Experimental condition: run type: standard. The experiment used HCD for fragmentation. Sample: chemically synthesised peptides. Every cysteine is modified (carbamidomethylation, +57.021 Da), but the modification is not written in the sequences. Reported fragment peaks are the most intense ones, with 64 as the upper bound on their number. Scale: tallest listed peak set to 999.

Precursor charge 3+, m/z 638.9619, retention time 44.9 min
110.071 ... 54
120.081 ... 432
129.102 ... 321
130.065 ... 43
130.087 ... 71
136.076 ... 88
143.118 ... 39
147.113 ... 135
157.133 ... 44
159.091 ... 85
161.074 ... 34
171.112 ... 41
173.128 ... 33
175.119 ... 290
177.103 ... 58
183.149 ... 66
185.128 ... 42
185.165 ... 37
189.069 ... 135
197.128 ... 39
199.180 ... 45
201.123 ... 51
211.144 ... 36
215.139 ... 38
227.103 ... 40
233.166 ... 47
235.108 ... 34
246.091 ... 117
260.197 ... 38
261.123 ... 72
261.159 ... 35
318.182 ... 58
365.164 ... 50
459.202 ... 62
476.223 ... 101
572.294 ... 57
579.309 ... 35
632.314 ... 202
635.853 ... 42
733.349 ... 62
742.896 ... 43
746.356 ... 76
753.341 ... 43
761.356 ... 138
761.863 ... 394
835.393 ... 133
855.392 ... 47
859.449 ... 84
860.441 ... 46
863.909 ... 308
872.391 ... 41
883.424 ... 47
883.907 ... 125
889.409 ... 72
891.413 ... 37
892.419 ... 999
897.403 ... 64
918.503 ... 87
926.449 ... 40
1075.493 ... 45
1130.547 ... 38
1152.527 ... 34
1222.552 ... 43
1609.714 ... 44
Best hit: MGGFGSRFWQEGVWDR (confident)
Elemental formula: C87H119N25O23S | Theoretical neutral mass: 1913.8631 Da | Precursor mass error: +0.4 ppm | Intensity explained: 62% | Bonds covered: 12 of 15 | Observed mass: 1913.864 Da | Order not shown by the fragments: S6-R7, G12-V13, W14-D15
Annotated peaks:
Imm-F	120.08
Imm-W	159.09
a2	161.07
y1	175.12
b2	189.07
b3	246.09
y3-NH3	459.20
y3	476.22
y5	632.31
y11(2+)	733.35
y12-NH3(2+)	753.34
y6	761.36
y12(2+)	761.86
y13(2+)	835.39
y14-NH3(2+)	855.39
y14(2+)	863.91
y7-NH3	872.39
y15-H2O(2+)	883.42
y15-NH3(2+)	883.91
y7	889.41
y15(2+)	892.42
y8	1075.49
y9	1222.55